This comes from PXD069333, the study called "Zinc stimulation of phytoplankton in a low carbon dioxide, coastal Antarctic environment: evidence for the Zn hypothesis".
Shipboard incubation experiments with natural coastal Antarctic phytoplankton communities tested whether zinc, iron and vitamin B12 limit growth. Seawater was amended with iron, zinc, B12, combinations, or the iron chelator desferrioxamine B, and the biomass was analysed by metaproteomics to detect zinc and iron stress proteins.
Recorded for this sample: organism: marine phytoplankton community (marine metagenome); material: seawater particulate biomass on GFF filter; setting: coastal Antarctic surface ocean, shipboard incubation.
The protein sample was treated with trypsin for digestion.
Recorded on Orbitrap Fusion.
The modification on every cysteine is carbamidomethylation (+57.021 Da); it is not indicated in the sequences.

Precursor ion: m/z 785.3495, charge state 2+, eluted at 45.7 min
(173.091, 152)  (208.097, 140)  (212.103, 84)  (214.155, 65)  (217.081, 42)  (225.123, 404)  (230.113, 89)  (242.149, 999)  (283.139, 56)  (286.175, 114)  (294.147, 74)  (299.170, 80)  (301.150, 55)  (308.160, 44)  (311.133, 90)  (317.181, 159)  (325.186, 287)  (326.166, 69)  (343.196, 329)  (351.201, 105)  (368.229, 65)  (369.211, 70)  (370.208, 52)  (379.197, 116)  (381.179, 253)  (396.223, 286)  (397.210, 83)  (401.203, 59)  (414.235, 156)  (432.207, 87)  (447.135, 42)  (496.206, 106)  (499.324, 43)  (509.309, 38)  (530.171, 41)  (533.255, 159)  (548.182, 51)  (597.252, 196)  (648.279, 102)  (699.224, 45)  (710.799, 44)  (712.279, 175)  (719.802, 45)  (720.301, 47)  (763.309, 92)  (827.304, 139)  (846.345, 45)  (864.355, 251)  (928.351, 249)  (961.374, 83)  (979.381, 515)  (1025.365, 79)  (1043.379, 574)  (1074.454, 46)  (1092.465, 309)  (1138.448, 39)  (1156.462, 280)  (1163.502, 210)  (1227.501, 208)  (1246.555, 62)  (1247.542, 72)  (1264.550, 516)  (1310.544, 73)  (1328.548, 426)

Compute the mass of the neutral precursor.
(m/z − 1.00728) × 2 = 1568.684 Da.

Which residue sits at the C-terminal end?
Lysine, written K.

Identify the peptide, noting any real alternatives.
- LQTAIDTDDTDSM(+15.99)K [0.99]

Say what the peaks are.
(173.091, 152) [TA internal]  (208.097, 140) [unassigned]  (212.103, 84) [QT-18 internal]  (214.155, 65) [a2]  (217.081, 42) [DT internal]  (225.123, 404) [b2-17]  (230.113, 89) [QT internal]  (242.149, 999) [b2]  (283.139, 56) [QTA-18 internal]  (286.175, 114) [TAI internal]  (294.147, 74) [y2]  (299.170, 80) [unassigned]  (301.150, 55) [QTA internal]  (308.160, 44) [unassigned]  (311.133, 90) [unassigned]  (317.181, 159) [y3-64]  (325.186, 287) [b3-18]  (326.166, 69) [b3-17]  (343.196, 329) [b3]  (351.201, 105) [unassigned]  (368.229, 65) [unassigned]  (369.211, 70) [unassigned]  (370.208, 52) [unassigned]  (379.197, 116) [unassigned]  (381.179, 253) [y3]  (396.223, 286) [b4-18]  (397.210, 83) [b4-17]  (401.203, 59) [TAID internal]  (414.235, 156) [b4]  (432.207, 87) [y4-64]  (447.135, 42) [DTDD internal]  (496.206, 106) [y4]  (499.324, 43) [unassigned]  (509.309, 38) [b5-18]  (530.171, 41) [unassigned]  (533.255, 159) [y5-64]  (548.182, 51) [unassigned]  (597.252, 196) [y5]  (648.279, 102) [y6-64]  (699.224, 45) [unassigned]  (710.799, 44) [unassigned]  (712.279, 175) [y6]  (719.802, 45) [y13-18^2+]  (720.301, 47) [y13-18^2+ isotope]  (763.309, 92) [y7-64]  (827.304, 139) [y7]  (846.345, 45) [unassigned]  (864.355, 251) [y8-64]  (928.351, 249) [y8]  (961.374, 83) [unassigned]  (979.381, 515) [y9-64]  (1025.365, 79) [y9-18]  (1043.379, 574) [y9]  (1074.454, 46) [unassigned]  (1092.465, 309) [y10-64]  (1138.448, 39) [y10-18]  (1156.462, 280) [y10]  (1163.502, 210) [y11-64]  (1227.501, 208) [y11]  (1246.555, 62) [unassigned]  (1247.542, 72) [unassigned]  (1264.550, 516) [y12-64]  (1310.544, 73) [y12-18]  (1328.548, 426) [y12]

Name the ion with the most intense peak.
The signal at m/z 242.149 is annotated b2: the first 2 residues (LQ), charge 1+.

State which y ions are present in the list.
y2, y3, y4, y5, y6, y7, y8, y9, y10, y11 and y12.

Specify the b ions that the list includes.
b2, b3 and b4.

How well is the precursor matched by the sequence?
The calculated m/z is 785.3511, so the error is -2.0 ppm.